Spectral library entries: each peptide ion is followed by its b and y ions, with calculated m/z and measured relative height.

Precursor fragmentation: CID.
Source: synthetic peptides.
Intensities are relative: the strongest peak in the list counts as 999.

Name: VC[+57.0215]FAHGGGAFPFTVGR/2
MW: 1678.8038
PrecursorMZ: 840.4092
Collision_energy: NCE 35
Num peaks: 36
260.106 12 b2
331.209 10 y3
407.175 64 b3
432.257 55 y4
447.745 13 y8^2
476.256 4 y9^2
478.212 35 b4
504.767 14 y10^2
551.250 24 b11^2
579.325 51 y5
601.807 362 y12^2
615.271 343 b5
624.785 10 b12^2
637.325 86 y13^2
672.292 139 b6
675.308 160 b13^2
676.378 395 y6
710.860 236 y14^2
724.843 37 b14^2
729.314 93 b7
753.353 21 b15^2
786.335 161 b8
823.446 502 y7
857.372 101 b9
894.483 69 y8
951.505 202 y9
1004.441 316 b10
1008.526 309 y10
1065.548 999 y11
1202.607 332 y12
1248.562 88 b12
1273.644 69 y13
1420.712 33 y14
1448.678 61 b14
1505.699 36 b15
1580.743 4 y15

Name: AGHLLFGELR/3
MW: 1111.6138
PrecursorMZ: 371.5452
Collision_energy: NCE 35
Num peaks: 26
129.066 1 b2
144.605 2 y2^2
175.119 31 y1
190.108 1 b4^2
209.126 6 y3^2
237.637 179 y4^2
246.650 61 b5^2
266.125 11 b3
288.203 292 y2
311.171 394 y5^2
320.184 444 b6^2
348.695 83 b7^2
379.209 43 b4
413.216 100 b8^2
417.246 162 y3
424.255 3 y7^2
469.758 18 b9^2
474.267 999 y4
492.293 322 b5
521.296 40 y9^2
621.336 153 y5
639.361 143 b6
696.383 18 b7
734.420 1 y6
825.425 6 b8
847.504 1 y7

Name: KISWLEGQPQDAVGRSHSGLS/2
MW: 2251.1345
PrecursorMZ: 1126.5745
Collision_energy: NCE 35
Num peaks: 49
329.218 3 b3
363.187 7 y4
485.757 5 y10^2
500.246 33 y5
515.298 19 b4
543.270 7 y11^2
584.311 5 b10^2
587.278 30 y6
607.300 6 y12^2
628.382 43 b5
655.826 18 y13^2
677.344 11 b12^2
743.379 45 y7
748.366 18 y15^2
755.388 6 b14^2
757.424 127 b6
800.401 343 y8
814.446 43 b7
833.439 21 b15^2
869.429 23 y17^2
876.955 53 b16^2
899.469 122 y9
942.504 387 b8
945.484 322 b17^2
962.469 91 y18^2
970.506 915 y10
989.000 187 b18^2
1005.985 197 y19^2
1017.511 139 b19^2
1039.557 39 b9
1062.527 267 y20^2
1074.053 932 b20^2
1085.533 125 y11
1167.616 37 b10
1213.592 14 y12
1282.643 532 b11
1310.645 999 y13
1353.680 93 b12
1438.703 35 y14
1452.748 189 b13
1495.725 468 y15
1509.770 35 b14
1624.767 223 y16
1665.871 64 b15
1737.851 69 y17
1752.903 59 b16
1889.962 2 b17
1923.931 19 y18
1976.994 2 b18

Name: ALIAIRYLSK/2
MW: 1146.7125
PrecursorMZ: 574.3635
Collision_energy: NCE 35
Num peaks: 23
185.128 125 b2
234.145 185 y2
298.213 144 b3
319.721 7 b6^2
347.229 35 y3
369.250 118 b4
390.242 31 y6^2
425.761 173 y7^2
457.795 2 b8^2
482.303 999 y8^2
482.334 999 b5
501.311 12 b9^2
510.292 110 y4
538.845 190 y9^2
638.435 121 b6
666.393 229 y5
779.477 357 y6
801.498 100 b7
850.515 703 y7
914.582 601 b8
963.599 330 y8
1001.614 317 b9
1076.683 4 y9

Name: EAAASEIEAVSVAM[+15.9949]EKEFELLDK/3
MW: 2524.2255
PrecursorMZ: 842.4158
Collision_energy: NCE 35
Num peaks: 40
262.140 2 y2
272.124 3 b3
309.179 1 y5^2
343.161 8 b4
375.224 3 y3
430.193 8 b5
447.234 2 y7^2
488.308 8 y4
511.282 10 y8^2
559.236 9 b6
575.803 7 y9^2
617.350 1 y5
649.321 46 y10^2
672.320 8 b7
684.839 75 y11^2
734.374 40 y12^2
801.362 13 b8
816.893 34 b16^2
827.424 144 y14^2
862.942 148 y15^2
872.400 4 b9
893.461 7 y7
927.464 422 y16^2
971.468 14 b10
1019.470 8 b19^2
1021.556 12 y8
1048.527 488 y18^2
1058.500 5 b11
1076.012 4 b20^2
1092.043 999 y19^2
1127.562 193 y20^2
1132.554 4 b21^2
1150.599 10 y9
1157.568 3 b12
1190.067 3 b22^2
1198.599 9 y22^2
1228.606 2 b13
1297.634 2 y10
1368.672 2 y11
1467.740 1 y12

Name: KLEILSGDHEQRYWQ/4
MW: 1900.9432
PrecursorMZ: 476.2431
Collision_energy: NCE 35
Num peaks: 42
147.076 32 y1
186.118 2 b3^2
242.186 11 b2
299.202 115 b5^2
333.156 15 y2
342.718 41 b6^2
349.498 4 y7^3
371.229 28 b3
390.693 10 y5^2
406.848 14 y9^3
417.551 16 b11^3
435.858 231 y10^3
455.214 36 y6^2
469.584 11 b12^3
484.313 305 b4
496.219 7 y3
497.272 9 b9^2
511.248 8 y12^3
523.744 9 y7^2
523.939 9 b13^3
554.262 15 y13^3
561.793 20 b10^2
581.257 105 y8^2
585.965 115 b14^3
591.957 77 y14^3
597.397 119 b5
609.768 155 y9^2
625.822 7 b11^2
652.320 12 y4
653.284 999 y10^2
684.429 11 b6
709.826 22 y11^2
741.451 3 b7
766.368 2 y12^2
780.379 4 y5
785.405 2 b13^2
830.889 1 y13^2
856.477 1 b8
878.444 1 b14^2
887.431 1 y14^2
909.421 1 y6
993.536 1 b9